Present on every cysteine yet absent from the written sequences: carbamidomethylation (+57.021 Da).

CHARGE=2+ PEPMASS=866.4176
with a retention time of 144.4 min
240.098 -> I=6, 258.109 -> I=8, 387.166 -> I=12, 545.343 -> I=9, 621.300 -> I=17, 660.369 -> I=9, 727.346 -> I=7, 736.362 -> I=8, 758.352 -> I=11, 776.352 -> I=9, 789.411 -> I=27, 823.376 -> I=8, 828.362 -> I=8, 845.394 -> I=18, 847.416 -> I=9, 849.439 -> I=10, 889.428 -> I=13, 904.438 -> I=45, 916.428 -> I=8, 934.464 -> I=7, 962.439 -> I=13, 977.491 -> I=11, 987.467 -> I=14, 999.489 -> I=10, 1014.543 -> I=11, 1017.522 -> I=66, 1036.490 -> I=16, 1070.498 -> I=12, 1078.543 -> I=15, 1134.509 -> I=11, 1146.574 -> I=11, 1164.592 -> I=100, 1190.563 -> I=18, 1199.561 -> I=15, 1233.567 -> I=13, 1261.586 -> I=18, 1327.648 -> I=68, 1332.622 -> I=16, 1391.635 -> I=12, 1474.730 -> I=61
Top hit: EQFYFLDEDRLEK
Estimated confidence: 99%
Modified residues: none
Molecular formula: C79H114N18O26
Intensity explained: 55%
From protein: Proteasome subunit alpha type (BN1205_076410, B9PL62)
Taxon: Toxoplasma gondii
Precursor neutral mass: 1730.821 Da
Fragment assignments: y_9 (1164.592), y_10 (1327.648), y_8 (1017.522), y_11 (1474.730), y_7 (904.438), y_6 (789.411), b_3-18 (387.166), y_9-18 (1146.574), y_4 (545.343), y_5 (660.369), b_2 (258.109), b_2-18 (240.098)
Apparently also in the isolation window: TSELDDLAAQTSAYM[Oxidation]AASHPDFSR [z=3] - y_5 (621.300), b_8 (845.394), b_9 (916.428), y_9 (987.467), y_10 (1134.509)

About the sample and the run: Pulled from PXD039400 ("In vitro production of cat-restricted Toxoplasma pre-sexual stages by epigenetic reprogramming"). The study's record names Homo sapiens and Toxoplasma gondii RH. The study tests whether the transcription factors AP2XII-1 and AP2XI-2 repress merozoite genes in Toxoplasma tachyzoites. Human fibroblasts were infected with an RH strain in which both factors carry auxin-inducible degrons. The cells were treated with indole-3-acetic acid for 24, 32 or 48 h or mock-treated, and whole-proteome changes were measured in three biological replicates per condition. Infected human fibroblasts were lysed in cell lysis buffer. Proteins were stacked on a NuPAGE gel and digested in-gel with trypsin. NanoLC-MS/MS used a 200 cm µPAC column, a 360-min gradient and a Q Exactive HF. The digesting enzyme was trypsin. Run on Q Exactive HF.